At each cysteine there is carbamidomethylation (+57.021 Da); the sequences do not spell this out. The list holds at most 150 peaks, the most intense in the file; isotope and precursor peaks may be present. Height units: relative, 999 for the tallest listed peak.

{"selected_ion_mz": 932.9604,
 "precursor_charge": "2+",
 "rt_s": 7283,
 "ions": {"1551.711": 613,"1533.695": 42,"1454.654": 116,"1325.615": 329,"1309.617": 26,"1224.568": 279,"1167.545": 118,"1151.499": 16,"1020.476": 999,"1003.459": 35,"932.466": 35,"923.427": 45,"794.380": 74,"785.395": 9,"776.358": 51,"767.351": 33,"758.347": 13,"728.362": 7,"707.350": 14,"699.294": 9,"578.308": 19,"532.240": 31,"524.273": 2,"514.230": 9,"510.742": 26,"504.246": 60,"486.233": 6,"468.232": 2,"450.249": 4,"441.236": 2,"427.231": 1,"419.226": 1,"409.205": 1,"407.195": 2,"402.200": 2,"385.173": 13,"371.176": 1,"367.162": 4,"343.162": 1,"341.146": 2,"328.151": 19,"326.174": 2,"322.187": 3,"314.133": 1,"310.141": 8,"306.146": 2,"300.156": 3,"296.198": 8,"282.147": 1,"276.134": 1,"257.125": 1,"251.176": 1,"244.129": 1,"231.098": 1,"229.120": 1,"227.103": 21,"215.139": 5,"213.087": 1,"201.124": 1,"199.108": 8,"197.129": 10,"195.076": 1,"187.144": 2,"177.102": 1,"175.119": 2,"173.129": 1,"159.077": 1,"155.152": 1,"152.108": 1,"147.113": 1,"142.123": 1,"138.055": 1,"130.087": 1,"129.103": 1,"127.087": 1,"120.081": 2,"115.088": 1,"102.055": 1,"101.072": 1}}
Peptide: LTVPETGFPESEQQFR
Confidence: very high, 99%
Modified residues: none | Calculated monoisotopic mass: 1863.9003 Da | Mass error: +3.2 ppm | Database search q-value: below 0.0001 | Protein: SAG-related sequence SRS15C (TGRH88_006880, A0A7J6KD60) | Protein positions: 316-331
Peaks accounted for: 175.119 -> y1 | 322.187 -> y2 | 450.249 -> y3 | 578.308 -> y4 | 707.350 -> y5 | 794.380 -> y6 | 923.427 -> y7 | 1020.476 -> y8 | 510.742 -> y8^2 | 1167.545 -> y9 | 1224.568 -> y10 | 1325.615 -> y11 | 1454.654 -> y12 | 1551.711 -> y13 | 776.358 -> y13^2 | 215.139 -> b2 | 1003.459 -> y8-NH3 | 1533.695 -> y13-H2O | 767.351 -> y13-H2O^2 | 197.129 -> b2-H2O | 296.198 -> b3-H2O | 187.144 -> a2 | 159.077 -> int(TG) | 173.129 -> int(TV-CO) | 199.108 -> int(PE-CO) | 201.124 -> int(TV) | 213.087 -> int(ET-H2O) | 227.103 -> int(PE) | 231.098 -> int(ET) | 257.125 -> int(QQ) | 276.134 -> int(QF) | 306.146 -> int(TGF) | 310.141 -> int(PET-H2O) | 314.133 -> int(PES) | 326.174 -> int(VPE) | 328.151 -> int(PET) | 385.173 -> int(PETG) | 532.240 -> int(PETGF) | 699.294 -> int(PESEQQ) | 101.072 -> imm. Q | 102.055 -> imm. E | 120.081 -> imm. F

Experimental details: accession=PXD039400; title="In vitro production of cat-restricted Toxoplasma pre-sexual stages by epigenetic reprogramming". Species in the dataset: Homo sapiens and Toxoplasma gondii RH. Sample details: strain: RH AP2XII-1 mAID / AP2XI-2 mAID; material: infected human foreskin fibroblast cells; genotype: AP2XII-1 and AP2XI-2 conditional double knockdown (auxin-inducible degron); treatment: indole-3-acetic acid (AP2 depletion); time: 48 h; medium: DMEM with 10% fetal bovine serum. Enzyme: trypsin. Spectra were acquired on Q Exactive HF.